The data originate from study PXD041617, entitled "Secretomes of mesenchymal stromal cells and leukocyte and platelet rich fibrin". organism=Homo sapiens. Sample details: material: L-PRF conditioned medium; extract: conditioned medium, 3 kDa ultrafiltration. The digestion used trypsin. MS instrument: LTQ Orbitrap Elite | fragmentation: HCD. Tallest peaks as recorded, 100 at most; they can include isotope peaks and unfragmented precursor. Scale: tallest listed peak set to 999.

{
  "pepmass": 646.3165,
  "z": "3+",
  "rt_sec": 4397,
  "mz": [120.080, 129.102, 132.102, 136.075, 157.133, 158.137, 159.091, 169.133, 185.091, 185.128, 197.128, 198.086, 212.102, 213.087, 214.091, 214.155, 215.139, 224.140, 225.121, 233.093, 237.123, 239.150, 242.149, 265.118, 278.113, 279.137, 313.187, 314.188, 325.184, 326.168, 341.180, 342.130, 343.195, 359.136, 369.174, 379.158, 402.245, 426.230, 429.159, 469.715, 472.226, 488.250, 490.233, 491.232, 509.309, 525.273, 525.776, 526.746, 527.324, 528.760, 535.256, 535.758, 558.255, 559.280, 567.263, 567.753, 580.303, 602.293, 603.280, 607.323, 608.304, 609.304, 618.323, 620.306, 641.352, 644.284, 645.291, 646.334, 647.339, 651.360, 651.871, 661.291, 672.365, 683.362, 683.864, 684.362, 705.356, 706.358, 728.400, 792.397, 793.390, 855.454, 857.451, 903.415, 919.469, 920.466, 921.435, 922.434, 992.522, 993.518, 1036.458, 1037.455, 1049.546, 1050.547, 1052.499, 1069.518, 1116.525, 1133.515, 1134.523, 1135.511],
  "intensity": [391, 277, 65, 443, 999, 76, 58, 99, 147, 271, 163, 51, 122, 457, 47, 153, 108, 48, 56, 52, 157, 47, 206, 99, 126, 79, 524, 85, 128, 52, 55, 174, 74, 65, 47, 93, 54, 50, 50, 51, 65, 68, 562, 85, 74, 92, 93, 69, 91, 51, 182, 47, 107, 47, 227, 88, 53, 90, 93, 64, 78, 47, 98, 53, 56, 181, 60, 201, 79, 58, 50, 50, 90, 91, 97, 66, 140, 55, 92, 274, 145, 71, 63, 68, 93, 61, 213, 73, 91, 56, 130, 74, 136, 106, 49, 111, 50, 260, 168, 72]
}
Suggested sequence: AIQLTYNPDESSKPNM[Oxidation]I (very high, 98%)
Chemical formula: C83H133N21O30S
Precursor error: +1.5 ppm
Matched intensity: 63%
Species: Homo sapiens
Neutral mass: 1935.928 Da
Order not shown by the fragments: A1-I2, L4-T5, Y6-N7, P14-N15
Marked peaks: 132.102 y1, 136.075 Imm-Y, 157.133 a2, 158.137 a2 isotope, 185.091 internal-PD-28, 185.128 b2, 212.102 internal-NP, 213.087 internal-PD, 214.091 internal-PD isotope, 214.155 internal-IQ-28, 215.139 y2-64, 237.123 internal-TY-28, 242.149 internal-IQ, 265.118 internal-TY, 278.113 internal-YN, 279.137 y2, 313.187 b3, 314.188 b3 isotope, 325.184 internal-QLT-18, 342.130 internal-PDE, 343.195 internal-QLT, 359.136 internal-PNM[Oxidation], 429.159 internal-PDES, 472.226 y4-18, 490.233 y4, 491.232 y4 isotope, 509.309 b5-18, 527.324 b5, 558.255 y10-18^2+, 567.263 y10^2+, 618.323 y5, 644.284 internal-PDESSK, 645.291 internal-PDESSK isotope, 672.365 b6-18, 705.356 y6, 706.358 y6 isotope, 792.397 y7, 903.415 b16^2+, 921.435 y8, 922.434 y8 isotope, 1036.458 y9, 1037.455 y9 isotope, 1069.518 y10-64, 1133.515 y10, 1134.523 y10 isotope